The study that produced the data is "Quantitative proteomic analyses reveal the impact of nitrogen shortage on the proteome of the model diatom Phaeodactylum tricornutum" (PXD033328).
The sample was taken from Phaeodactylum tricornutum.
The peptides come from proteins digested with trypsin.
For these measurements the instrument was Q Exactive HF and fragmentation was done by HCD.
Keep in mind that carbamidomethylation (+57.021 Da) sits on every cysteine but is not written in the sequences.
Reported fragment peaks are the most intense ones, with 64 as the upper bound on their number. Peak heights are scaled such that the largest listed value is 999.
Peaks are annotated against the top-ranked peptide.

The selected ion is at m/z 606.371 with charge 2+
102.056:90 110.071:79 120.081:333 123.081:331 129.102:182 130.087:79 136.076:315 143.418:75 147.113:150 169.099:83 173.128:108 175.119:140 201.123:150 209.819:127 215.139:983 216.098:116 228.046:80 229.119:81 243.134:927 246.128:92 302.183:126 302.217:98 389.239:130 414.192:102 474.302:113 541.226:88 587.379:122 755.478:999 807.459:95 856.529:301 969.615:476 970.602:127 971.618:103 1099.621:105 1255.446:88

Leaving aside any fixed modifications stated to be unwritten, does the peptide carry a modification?
None to report.

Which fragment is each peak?
imm. E 102.056, int. PA 169.099, int. LS-CO 173.128, y1 175.119, int. LS 201.123, a2 215.139, b2 243.134, y4 474.302, y5 587.379, y7 755.478, y8 856.529, y9 969.615

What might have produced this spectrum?
* IEITPALVLSR, probability 99%

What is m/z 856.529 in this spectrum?
Assignment for m/z 856.529: y8, i.e. the last 8 residues (TPALVLSR), charge 1+.

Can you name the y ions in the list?
y1, y4, y5, y7, y8 and y9.